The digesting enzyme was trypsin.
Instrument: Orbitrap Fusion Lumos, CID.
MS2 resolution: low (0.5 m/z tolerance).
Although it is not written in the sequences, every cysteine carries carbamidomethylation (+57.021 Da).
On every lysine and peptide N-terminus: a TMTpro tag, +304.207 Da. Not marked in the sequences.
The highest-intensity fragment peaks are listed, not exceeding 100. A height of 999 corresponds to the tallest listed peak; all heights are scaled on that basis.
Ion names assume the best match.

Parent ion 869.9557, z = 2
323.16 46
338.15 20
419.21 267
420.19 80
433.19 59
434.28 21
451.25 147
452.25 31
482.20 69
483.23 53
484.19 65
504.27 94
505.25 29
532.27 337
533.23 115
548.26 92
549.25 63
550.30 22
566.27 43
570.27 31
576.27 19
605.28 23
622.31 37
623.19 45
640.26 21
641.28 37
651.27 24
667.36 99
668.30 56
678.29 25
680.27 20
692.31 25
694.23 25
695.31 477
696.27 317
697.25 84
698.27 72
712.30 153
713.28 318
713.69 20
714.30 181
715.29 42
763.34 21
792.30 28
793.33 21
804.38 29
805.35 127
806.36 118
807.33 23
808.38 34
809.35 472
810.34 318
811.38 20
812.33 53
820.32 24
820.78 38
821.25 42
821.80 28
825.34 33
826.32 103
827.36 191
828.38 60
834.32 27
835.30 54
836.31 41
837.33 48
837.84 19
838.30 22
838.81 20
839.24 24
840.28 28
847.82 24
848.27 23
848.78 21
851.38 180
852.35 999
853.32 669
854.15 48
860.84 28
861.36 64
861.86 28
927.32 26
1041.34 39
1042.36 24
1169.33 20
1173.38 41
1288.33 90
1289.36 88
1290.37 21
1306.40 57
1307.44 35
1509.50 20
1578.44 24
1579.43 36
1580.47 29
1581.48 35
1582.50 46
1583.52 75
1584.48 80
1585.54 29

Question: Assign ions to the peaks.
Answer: y1 +K at 451.25; y2 +D at 566.27; y3 +E at 695.31; y4 +M at 826.32; y5 +T at 927.32; y6 +N at 1041.34; b2 +QH at 570.27; b4 +QN at 812.33; b7 +TME at 1173.38; b8 +D at 1288.33; y2-18 at 548.26; y3-17 at 678.29; y4-18 at 808.38; y4-17 at 809.35; b3-18 at 680.27; y1 iso1 at 452.25; y4-17 iso1 at 810.34; y6 iso1 at 1042.36; b8 iso1 at 1289.36

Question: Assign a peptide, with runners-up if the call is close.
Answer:
#1 QHQNTMEDK	99%